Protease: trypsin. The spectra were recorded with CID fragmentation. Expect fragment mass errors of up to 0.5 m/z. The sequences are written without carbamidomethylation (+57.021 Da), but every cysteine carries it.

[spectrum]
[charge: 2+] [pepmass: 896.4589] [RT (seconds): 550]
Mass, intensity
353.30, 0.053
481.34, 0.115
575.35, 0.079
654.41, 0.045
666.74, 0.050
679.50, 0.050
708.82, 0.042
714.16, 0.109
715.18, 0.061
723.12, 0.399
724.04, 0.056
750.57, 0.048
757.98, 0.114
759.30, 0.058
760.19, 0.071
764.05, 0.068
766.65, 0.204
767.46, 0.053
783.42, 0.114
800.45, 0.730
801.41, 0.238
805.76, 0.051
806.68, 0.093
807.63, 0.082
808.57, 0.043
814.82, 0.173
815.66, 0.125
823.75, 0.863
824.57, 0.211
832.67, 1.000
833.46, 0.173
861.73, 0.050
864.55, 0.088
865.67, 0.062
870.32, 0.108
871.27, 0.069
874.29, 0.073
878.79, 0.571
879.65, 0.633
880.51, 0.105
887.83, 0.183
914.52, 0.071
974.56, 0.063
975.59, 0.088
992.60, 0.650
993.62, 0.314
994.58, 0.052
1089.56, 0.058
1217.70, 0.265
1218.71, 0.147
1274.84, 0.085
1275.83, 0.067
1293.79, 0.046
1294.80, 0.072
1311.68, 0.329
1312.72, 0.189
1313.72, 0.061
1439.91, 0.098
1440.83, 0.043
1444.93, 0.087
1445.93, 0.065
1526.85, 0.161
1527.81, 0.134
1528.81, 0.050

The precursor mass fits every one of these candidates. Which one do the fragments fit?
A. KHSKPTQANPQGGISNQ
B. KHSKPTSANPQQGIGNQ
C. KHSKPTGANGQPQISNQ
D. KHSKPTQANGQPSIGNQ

The answer is A, KHSKPTQANPQGGISNQ. A count of matched b and y ions gives 22 for A, 10 for B, 16 for C and 16 for D.

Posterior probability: 99%
Ion assignments: 353.30 (b3); 481.34 (b4); 575.35 (y6); 679.50 (b6); 723.12 (b14++); 764.05 (y15++); 766.65 (b15++); 783.42 (y8-NH3); 800.45 (y8); 801.41 (y8 isotope); 823.75 (b16++ or y16-H2O++); 832.67 (y16++); 887.83 (prec-H2O++); 914.52 (y9); 974.56 (b9-H2O); 975.59 (b9-NH3); 992.60 (b9); 993.62 (b9 isotope); 1089.56 (b10); 1217.70 (b11); 1218.71 (b11 isotope); 1274.84 (b12); 1275.83 (b12 isotope); 1293.79 (y13-H2O); 1294.80 (y13-NH3); 1311.68 (y13); 1312.72 (y13 isotope); 1439.91 (y14); 1440.83 (y14 isotope); 1444.93 (b14); 1445.93 (b14 isotope); 1526.85 (y15); 1527.81 (y15 isotope)